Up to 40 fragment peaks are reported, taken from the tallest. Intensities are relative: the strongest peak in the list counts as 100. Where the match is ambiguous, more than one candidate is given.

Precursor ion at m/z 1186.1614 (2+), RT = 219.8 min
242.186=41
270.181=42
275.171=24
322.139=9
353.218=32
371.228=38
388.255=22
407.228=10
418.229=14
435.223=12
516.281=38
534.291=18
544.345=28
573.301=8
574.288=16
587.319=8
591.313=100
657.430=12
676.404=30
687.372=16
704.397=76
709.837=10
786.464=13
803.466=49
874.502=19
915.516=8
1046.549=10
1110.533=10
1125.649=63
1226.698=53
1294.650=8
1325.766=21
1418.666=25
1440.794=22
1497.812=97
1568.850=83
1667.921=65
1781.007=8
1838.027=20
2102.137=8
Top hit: (cam)-LVTYGIVAGDVTPIEEIGVIGAK
Confidence in the match: more likely than not
Close rivals: n/a
Fragment assignments:
242.186=41 a2
270.181=42 b2
275.171=24 y3
322.139=9 int(TYG)
353.218=32 b3-H2O
371.228=38 b3
388.255=22 y4
407.228=10 ?
418.229=14 ?
435.223=12 int(TYGI)
516.281=38 b4-H2O
534.291=18 b4
544.345=28 y6
573.301=8 b5-H2O
574.288=16 ?
587.319=8 ?
591.313=100 b5
657.430=12 y7
676.404=30 a6
687.372=16 ?
704.397=76 b6
709.837=10 ?
786.464=13 y8
803.466=49 b7
874.502=19 b8
915.516=8 y9
1046.549=10 b10
1110.533=10 ?
1125.649=63 y11
1226.698=53 y12
1294.650=8 ?
1325.766=21 y13
1418.666=25 ?
1440.794=22 y14
1497.812=97 y15
1568.850=83 y16
1667.921=65 y17
1781.007=8 y18
1838.027=20 y19
2102.137=8 y21

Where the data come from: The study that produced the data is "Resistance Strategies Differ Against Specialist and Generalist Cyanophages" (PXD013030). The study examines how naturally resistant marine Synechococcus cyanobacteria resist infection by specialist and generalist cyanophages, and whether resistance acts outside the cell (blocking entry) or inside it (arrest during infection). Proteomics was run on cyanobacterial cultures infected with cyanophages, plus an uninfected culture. Sample conditions: organism: Synechococcus; treatment: cyanophage infection. Protein cleavage by trypsin. Tandem mass spectra were obtained on Q Exactive by means of HCD fragmentation.